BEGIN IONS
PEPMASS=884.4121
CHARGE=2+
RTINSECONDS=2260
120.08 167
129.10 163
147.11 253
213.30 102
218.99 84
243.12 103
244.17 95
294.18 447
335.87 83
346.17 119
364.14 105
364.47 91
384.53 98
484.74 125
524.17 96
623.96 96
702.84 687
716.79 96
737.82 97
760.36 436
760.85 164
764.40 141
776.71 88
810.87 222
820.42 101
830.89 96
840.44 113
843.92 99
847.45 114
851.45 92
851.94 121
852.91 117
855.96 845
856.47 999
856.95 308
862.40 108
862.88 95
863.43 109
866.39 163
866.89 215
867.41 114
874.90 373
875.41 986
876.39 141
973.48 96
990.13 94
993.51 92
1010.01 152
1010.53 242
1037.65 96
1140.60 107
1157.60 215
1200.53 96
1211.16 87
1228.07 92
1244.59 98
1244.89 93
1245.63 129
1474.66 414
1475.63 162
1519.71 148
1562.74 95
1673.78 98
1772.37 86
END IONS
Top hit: FTDC[Carbamidomethyl]SFFVRGQEFK [0.99]
Modified residues: carbamidomethylation on C4
Formula: C81H114N20O23S
Matched intensity: 41%
Backbone bonds with an ion: 8 of 13
Neutral mass: 1766.810 Da
Marked peaks: 875.41 precursor-H2O²⁺, 702.84 y11²⁺, 294.18 y2, 760.36 y12²⁺, 1474.66 b12, 147.11 y1, 1010.53 y8, 810.87 y13²⁺, 1157.60 y9, 120.08 immonium F, 129.10 y1-H2O, 1519.71 y12, 764.40 y6, 1140.60 y9-NH3, 364.14 b3, 737.82 b12²⁺, 1200.53 b10-NH3, 993.51 y8-NH3

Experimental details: Sample details: run type: standard. Ion dissociation was performed by HCD. The sample consists of synthetic peptides.